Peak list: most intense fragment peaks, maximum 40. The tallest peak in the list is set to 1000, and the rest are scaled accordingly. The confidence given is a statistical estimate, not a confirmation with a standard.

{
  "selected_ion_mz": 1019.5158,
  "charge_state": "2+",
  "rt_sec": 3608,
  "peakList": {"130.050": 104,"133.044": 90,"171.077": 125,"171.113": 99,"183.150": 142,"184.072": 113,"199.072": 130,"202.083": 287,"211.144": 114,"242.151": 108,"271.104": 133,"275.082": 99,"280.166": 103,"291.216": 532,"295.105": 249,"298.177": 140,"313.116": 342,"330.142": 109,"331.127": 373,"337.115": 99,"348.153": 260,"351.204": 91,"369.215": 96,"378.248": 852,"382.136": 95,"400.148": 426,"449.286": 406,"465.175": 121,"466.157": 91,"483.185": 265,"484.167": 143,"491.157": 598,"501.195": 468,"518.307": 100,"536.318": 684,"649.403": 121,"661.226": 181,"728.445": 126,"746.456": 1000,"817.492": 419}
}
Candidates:
  (+42.01)-SSNC(+57.02)TSTTAVAVAPLSASK(+144.10) (99%)
Modifications: acetylation on the N-terminus, carbamidomethylation on C4 and an iTRAQ 4-plex tag on K19
Chemical formula: C81[13C]3H144N23[15N]O32S
Precursor error: +0.0 ppm
Matched intensity: 73%
Bond coverage: 10 of 18
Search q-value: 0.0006
Protein: Phosphatidylinositol 5-phosphate 4-kinase type-2 beta (PIP4K2B, P78356)
Protein positions: 2-20
Order not fixed by the main ion series: S2-N3, T5-V12
Peak identities:
y1: 291.216
y2: 378.248
y3: 449.286
y4: 536.318
y5: 649.403
y6: 746.456
y7: 817.492
b1: 130.050
b3: 331.127
b4: 491.157
y4-H2O: 518.307
y6-H2O: 728.445
b2-H2O: 199.072
b3-H2O: 313.116
b6-H2O: 661.226
internal AV: 171.113
internal PL-CO: 183.150
internal SN-H2O: 184.072
internal SN: 202.083
internal PL: 211.144
internal AVA: 242.151
internal NC(+57.02): 275.082
internal PLS-H2O: 280.166
internal PLS: 298.177
internal APLS: 369.215
immonium C(cam): 133.044

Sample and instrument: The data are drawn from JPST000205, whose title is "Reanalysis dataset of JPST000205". Derived from Homo sapiens. Quantitative proteomics comparing a metastatic clone of the colorectal cancer cell line HCT116 with its non-metastatic parent clone. Samples were iTRAQ 4-plex labelled (metastatic: 116/117. Sample details: strain: HCT116; material: cells; health: colorectal cancer; itraq mix: metastatic clone (116, 117) vs non-metastatic parent clone (114, 115). Proteins were cut into peptides with trypsin. The mass spectrometer was LTQ Orbitrap Velos.